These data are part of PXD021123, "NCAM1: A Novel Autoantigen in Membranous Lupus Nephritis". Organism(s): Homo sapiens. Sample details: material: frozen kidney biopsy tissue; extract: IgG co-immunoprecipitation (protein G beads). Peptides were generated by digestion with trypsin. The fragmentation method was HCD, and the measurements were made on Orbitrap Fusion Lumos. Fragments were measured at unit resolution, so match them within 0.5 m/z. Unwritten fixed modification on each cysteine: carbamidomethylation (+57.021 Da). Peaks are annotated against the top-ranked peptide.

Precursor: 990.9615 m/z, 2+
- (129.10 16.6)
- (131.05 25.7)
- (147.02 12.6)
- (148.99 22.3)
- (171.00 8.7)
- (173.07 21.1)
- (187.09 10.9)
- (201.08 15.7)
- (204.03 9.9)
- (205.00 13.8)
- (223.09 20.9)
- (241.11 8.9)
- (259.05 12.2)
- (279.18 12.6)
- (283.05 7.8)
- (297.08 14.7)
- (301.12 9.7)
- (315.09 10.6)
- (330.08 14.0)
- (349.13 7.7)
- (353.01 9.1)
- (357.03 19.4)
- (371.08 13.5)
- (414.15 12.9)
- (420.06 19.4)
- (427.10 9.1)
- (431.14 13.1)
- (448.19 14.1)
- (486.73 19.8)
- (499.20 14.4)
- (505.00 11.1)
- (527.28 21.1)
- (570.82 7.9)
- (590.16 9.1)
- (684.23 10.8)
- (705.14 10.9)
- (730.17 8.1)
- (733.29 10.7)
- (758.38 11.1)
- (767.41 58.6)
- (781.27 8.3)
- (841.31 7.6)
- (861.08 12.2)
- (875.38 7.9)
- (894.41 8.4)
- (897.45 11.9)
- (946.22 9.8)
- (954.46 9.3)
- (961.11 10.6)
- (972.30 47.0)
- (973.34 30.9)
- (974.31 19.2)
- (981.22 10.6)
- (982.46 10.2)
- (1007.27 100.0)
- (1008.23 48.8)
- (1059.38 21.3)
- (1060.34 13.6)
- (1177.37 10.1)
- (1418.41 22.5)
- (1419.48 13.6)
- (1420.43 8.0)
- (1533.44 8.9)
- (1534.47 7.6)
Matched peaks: nothing assigned
Proposed peptide: no confident match
Neutral mass: 1979.908 Da